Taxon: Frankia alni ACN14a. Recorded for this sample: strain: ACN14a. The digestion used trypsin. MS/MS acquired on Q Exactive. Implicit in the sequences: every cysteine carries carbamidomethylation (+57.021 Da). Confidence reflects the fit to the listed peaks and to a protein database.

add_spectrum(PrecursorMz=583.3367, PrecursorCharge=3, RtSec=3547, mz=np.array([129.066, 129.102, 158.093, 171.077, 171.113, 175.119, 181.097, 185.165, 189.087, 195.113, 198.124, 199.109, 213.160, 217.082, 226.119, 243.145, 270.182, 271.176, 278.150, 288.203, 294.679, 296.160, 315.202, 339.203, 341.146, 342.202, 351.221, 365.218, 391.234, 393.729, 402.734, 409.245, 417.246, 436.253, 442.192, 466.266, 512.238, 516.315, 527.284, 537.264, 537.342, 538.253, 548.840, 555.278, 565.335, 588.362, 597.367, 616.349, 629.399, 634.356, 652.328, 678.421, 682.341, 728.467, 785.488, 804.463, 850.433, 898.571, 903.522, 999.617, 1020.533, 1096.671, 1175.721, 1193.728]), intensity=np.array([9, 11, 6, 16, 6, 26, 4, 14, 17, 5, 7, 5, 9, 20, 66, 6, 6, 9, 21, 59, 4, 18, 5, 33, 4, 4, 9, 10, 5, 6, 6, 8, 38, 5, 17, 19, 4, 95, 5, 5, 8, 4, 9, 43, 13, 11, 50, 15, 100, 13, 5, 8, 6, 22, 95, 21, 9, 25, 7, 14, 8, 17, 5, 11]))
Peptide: TDPQLPPTLGVLVELR
Match probability: 99%
Not ruled out: nothing close
Elemental formula: C79H134N20O24
Calculated mass: 1746.9880 Da
Precursor error: +0.2 ppm
Bond coverage: 13 of 15
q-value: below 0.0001
Protein: Elongation factor Ts (tsf, Q0RDQ5)
Taxon: Frankia alni
Precursor neutral mass: 1746.988 Da
Residues the ladder does not order: T1-D2, P3-Q4
Peak assignments: {"629.40": "y5", "516.32": "y4", "785.49": "y7", "226.12": "internal PQ", "288.20": "y2", "597.37": "y11++", "555.28": "b5", "417.25": "y3", "339.20": "internal PQL", "175.12": "y1", "898.57": "y8", "728.47": "y6", "278.15": "internal PPT-H2O", "217.08": "b2", "466.27": "internal PPTLG", "296.16": "internal PPT", "442.19": "b4", "1096.67": "y10", "189.09": "a2", "999.62": "y9", "185.17": "internal VL-CO", "634.36": "internal PQLPPT", "565.34": "internal PPTLGV", "588.36": "y11-H2O++", "1193.73": "y11", "850.43": "b8", "213.16": "internal VL", "548.84": "y10++", "271.18": "y2-NH3", "409.25": "internal LPPT", "1020.53": "b10", "198.12": "internal PQ-CO", "171.11": "internal LG", "158.09": "y1-NH3", "270.18": "internal LGV", "527.28": "a5", "537.26": "b5-H2O", "199.11": "internal PT", "315.20": "y5++", "436.25": "internal PQLP", "652.33": "b6", "195.11": "internal PP", "1175.72": "y11-H2O", "538.25": "b5-NH3", "341.15": "internal DPQ", "342.20": "internal LVE", "181.10": "internal PT-H2O"}